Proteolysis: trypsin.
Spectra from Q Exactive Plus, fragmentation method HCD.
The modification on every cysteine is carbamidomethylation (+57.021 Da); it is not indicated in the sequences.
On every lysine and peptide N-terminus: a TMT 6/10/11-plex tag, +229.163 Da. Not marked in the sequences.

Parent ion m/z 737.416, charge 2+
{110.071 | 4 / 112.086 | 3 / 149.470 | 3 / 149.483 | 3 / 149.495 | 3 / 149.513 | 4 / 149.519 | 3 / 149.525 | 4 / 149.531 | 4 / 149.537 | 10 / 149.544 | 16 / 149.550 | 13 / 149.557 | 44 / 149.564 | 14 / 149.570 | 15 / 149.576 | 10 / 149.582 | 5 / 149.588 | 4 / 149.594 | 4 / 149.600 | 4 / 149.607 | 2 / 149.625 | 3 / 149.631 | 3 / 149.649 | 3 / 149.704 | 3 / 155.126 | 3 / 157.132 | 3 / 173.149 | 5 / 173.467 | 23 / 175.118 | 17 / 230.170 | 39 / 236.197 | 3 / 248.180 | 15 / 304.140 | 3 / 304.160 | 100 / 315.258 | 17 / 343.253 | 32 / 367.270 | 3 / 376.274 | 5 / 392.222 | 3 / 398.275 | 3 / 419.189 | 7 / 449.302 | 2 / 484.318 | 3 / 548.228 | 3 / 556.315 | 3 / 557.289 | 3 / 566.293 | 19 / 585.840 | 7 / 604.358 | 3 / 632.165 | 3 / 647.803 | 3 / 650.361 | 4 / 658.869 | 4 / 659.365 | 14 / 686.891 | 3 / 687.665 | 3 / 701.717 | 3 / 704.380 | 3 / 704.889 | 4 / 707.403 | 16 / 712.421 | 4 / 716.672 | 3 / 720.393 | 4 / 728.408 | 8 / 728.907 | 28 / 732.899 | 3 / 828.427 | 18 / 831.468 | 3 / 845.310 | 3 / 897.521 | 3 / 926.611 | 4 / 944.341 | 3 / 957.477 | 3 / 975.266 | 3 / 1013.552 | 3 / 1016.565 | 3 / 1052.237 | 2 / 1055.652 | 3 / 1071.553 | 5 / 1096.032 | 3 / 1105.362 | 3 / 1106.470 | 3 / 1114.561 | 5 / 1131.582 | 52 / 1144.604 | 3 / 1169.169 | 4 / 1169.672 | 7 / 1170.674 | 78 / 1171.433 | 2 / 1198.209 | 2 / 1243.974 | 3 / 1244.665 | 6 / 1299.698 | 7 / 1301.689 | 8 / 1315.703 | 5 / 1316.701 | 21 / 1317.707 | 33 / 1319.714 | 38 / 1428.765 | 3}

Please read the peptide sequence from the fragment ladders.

The 2+ precursor ion, m/z 737.416, has neutral mass 1472.817 Da.

Reading the y ions from the C-terminus, with water plus a proton (19.018) as the start:
y1 175.118: +156.100 = R
y2 304.160: +129.042 = E
y3 419.189: +115.029 = D
y4 548.228: +129.039 = E
y? 1131.582: +583.354 = an unread stretch
Step from the final y ion to the whole peptide (MH+): 342.24 = L/I with the terminal +229.16

b fragments, read from the N-terminus, starting with one proton (1.007):
b1 343.253: +342.246 = L/I with the terminal +229.16
b? 926.611: +583.358 = an unread stretch
b? 1055.652: +129.041 = E
b? 1170.674: +115.022 = D
From the last b ion to the whole peptide (MH+ - H2O): 285.14 = possibly E + R, or V + W

Together the steps give L{583.358}EDER, with each open stretch written as its mass. Mass does not tell L from I, so L stands for either.

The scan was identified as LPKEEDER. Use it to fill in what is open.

PK[TMT6plex]E accounts for the 583.358 gap (calc. 583.353).
The peptide's calculated mass is 1472.824 Da.

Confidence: fairly confident
Ions assigned:
  112.086 imm. R-17
  175.118 y1
  230.170 intact tag
  304.160 y2
  315.258 a1
  343.253 b1
  419.189 y3
  548.228 y4
  557.289 y7-18^2
  566.293 y7^2
  585.840 b6^2
  650.361 b7^2
  728.408 precursor-18^2
  728.907 precursor-17^2
  828.427 int(PKEED)
  926.611 b4
  1055.652 b5
  1114.561 y7-17
  1131.582 y7
  1170.674 b6